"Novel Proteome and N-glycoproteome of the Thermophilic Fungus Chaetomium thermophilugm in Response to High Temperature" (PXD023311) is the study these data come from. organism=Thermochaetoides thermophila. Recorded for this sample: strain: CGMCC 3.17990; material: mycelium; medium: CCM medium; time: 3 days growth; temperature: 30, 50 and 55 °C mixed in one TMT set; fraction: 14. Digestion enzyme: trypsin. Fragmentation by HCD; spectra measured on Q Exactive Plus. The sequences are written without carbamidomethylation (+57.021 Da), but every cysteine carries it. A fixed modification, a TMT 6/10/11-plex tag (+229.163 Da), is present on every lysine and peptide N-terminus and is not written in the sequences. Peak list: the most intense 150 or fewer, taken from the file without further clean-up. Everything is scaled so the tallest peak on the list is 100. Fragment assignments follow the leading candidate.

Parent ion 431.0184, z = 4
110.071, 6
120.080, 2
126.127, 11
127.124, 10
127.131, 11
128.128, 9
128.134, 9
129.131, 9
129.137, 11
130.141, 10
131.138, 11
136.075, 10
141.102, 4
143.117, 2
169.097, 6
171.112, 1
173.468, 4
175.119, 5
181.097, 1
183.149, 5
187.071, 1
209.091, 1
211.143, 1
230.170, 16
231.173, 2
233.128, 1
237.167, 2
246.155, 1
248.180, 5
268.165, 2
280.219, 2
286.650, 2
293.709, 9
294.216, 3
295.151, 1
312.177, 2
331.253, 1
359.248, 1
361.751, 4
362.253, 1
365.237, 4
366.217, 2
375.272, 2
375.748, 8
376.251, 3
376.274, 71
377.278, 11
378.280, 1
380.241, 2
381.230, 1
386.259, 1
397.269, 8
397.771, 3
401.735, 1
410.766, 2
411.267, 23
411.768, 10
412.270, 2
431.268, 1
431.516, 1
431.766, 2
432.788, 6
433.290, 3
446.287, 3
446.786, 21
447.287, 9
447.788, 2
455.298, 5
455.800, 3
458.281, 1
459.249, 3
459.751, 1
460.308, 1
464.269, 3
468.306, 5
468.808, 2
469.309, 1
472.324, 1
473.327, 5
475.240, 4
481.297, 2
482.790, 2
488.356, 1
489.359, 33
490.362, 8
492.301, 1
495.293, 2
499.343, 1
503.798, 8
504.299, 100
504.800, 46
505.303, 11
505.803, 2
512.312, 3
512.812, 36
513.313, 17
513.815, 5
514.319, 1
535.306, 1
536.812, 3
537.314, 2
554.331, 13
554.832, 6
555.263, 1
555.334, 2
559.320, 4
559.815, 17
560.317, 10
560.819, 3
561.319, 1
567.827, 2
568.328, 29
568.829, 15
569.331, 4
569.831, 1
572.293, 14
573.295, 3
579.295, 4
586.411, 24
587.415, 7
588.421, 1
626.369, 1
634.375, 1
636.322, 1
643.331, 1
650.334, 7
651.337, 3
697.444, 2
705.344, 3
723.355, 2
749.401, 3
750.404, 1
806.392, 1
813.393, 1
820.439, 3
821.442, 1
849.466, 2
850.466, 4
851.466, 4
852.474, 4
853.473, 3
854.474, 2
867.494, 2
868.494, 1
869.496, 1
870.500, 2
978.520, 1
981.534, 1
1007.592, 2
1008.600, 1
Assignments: 504.299 -> b5++, 376.274 -> y1+, 504.800 -> b5++ iso1, 489.359 -> y2+, 568.328 -> b6++, 586.411 -> y3+, 411.267 -> b3++, 446.786 -> b4++, 559.815 -> b6-NH3++, 230.170 -> whole tag, 568.829 -> b6++ iso1, 505.303 -> b5++ iso2, 126.127 -> tag reporter, 377.278 -> y1+ iso1, 129.137 -> tag reporter, 127.131 -> tag reporter, 131.138 -> tag reporter, 560.317 -> b6-NH3++ iso1, 136.075 -> Imm-Y, 130.141 -> tag reporter, 411.768 -> b3++ iso1, 127.124 -> tag reporter, 128.128 -> tag reporter, 129.131 -> tag reporter, 128.134 -> tag reporter, 447.287 -> b4++ iso1, 293.709 -> y3++, 375.748 -> b2++, 490.362 -> y2+ iso1, 587.415 -> y3+ iso1, 183.149 -> int PL-CO, 559.320 -> b6-H2O++, 569.331 -> b6++ iso2, 294.216 -> b1++, 376.251 -> b2++ iso1, 560.819 -> b6-NH3++ iso2, 1007.592 -> b5+, 505.803 -> b5++ iso3, 495.293 -> b5-H2O++, 412.270 -> b3++ iso2, 697.444 -> y4-NH3+, 447.788 -> b4++ iso2, 231.173 -> whole tag iso1, 588.421 -> y3+ iso2, 359.248 -> y1-NH3+, 1008.600 -> b5+ iso1, 187.071 -> int AD, 378.280 -> y1+ iso2, 569.831 -> b6++ iso3, 561.319 -> b6-NH3++ iso3, 211.143 -> int PL
Possible peptides:
  KYAADQPLK, probability 99%
Modifications: only the fixed ones; Intensity explained: 66%; Cleavages seen: 8 of 8; Organism: Chaetomium thermophilum; Precursor neutral mass: 1720.044 Da